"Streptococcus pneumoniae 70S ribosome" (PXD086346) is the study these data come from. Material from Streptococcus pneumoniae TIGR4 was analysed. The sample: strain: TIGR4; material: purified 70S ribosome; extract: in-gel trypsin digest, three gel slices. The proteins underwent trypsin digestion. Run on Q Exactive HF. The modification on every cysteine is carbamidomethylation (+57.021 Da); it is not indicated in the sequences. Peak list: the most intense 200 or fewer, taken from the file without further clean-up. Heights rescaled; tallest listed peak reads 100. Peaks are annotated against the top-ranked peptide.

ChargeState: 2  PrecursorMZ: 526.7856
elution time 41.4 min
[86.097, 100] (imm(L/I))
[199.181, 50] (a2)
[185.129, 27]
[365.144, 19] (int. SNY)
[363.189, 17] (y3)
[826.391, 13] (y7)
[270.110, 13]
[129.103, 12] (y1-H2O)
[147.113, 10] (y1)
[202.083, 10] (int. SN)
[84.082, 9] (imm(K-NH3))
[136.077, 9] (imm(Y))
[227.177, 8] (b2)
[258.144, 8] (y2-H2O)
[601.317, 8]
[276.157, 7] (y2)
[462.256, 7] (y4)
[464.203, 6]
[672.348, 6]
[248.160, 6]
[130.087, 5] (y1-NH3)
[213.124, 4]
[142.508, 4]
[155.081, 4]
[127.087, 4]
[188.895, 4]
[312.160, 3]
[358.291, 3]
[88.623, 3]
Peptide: IISNYVSEK (prob. 0.99)
Calculated mass: 1051.5550 Da
Error: +1.6 ppm
Protein: Branched-chain amino acid ABC transporter, amino acid-binding protein (livJ, A0A0H2UPD6)
Position in protein: 165-173
Observed mass: 1051.557 Da
Residues the ladder does not order: S3-Y5